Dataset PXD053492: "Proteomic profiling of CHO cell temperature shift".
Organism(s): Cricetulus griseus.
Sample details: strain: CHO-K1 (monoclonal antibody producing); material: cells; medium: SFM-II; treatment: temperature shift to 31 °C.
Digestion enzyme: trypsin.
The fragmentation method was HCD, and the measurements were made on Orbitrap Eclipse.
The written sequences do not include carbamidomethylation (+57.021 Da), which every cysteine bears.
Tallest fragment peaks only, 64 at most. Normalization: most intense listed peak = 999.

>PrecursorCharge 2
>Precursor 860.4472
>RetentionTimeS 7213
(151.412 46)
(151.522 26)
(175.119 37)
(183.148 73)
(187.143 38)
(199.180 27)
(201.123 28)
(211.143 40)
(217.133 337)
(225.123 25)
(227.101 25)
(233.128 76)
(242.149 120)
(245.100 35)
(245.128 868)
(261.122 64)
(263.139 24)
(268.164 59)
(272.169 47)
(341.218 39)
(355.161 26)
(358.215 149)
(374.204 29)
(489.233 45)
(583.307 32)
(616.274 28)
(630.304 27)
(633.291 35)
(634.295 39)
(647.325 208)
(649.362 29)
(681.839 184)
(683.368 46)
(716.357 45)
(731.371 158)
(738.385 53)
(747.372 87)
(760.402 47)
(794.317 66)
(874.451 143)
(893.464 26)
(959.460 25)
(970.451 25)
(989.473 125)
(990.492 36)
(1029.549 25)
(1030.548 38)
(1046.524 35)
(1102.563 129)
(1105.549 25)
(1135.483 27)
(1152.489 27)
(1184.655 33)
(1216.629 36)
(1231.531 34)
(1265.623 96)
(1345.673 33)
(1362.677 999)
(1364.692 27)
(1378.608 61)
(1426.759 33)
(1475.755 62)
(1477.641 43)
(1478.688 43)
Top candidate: PFIPYLDNLPNFNR (99%)
Mods: none
Elemental formula: C82H118N20O21
Observed mass: 1718.880 Da
Peptide ends: one end was not made by the enzyme
Residues whose order the peaks leave open: P1-F2, P10-N13
Matched peaks: y1 at 175.119, int. IP-CO at 183.148, int. IP at 211.143, a2 at 217.133, int. PY-CO at 233.128, b2 at 245.128, int. PY at 261.122, b3 at 358.215, int. IPY at 374.204, int. PYLD at 489.233, y5-NH3 at 630.304, y5 at 647.325, y11 2+ at 681.839, int. PYLDNL at 716.357, y12 2+ at 738.385, y6 at 760.402, y7 at 874.451, y8 at 989.473, y9 at 1102.563, y10 at 1265.623, y11 at 1362.677, y12 at 1475.755